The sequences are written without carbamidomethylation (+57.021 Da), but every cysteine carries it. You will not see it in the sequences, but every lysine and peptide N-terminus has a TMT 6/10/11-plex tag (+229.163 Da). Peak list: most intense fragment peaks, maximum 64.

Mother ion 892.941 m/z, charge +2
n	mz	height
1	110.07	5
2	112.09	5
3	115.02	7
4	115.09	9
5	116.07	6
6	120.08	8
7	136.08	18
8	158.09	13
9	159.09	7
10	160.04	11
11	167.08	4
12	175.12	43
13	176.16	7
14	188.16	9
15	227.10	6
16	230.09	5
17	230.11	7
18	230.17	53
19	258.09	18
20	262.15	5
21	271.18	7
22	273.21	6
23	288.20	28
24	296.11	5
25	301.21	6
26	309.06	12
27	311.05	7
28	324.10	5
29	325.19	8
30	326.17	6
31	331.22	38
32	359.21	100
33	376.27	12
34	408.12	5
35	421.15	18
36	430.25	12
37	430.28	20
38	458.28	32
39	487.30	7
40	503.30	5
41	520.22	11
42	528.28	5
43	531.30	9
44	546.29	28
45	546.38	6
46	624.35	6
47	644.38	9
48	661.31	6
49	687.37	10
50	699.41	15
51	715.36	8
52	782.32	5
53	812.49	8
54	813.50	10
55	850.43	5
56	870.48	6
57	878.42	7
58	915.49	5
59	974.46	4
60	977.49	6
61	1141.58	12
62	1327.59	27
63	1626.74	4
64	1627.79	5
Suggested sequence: EVPCYVFDEELR
Estimated probability: 0.99
Calculated monoisotopic mass: 1783.8654 Da; Intensity explained: 65%; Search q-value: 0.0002; Species: Homo sapiens; Measured neutral mass: 1783.867 Da; Residues whose order the peaks leave open: P3-C4
Ions assigned: 175.12 y1; 288.20 y2; 546.29 y4; 661.31 y5; 1327.59 y10; 359.21 b1; 458.28 b2; 715.36 b4; 878.42 b5; 977.49 b6; 158.09 y1-NH3; 271.18 y2-NH3; 528.28 y4-H2O; 331.22 a1; 430.28 a2; 850.43 a5; 230.09 int(PC-CO); 258.09 int(PC); 296.11 int(CY-CO); 324.10 int(CY); 421.15 int(PCY); 520.22 int(VPCY); 782.32 int(PCYVFD); 112.09 imm R-NH3; 120.08 imm F; 136.08 imm Y; 230.17 tag ion

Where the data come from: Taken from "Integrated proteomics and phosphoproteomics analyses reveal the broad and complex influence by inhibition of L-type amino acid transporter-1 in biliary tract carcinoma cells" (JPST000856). Sampled organism(s): Homo sapiens. Conditions of this sample: strain: KKU-213; material: biliary tract cancer cells; extract: whole proteome. The peptides result from digestion with trypsin. Analysis was carried out on Q Exactive.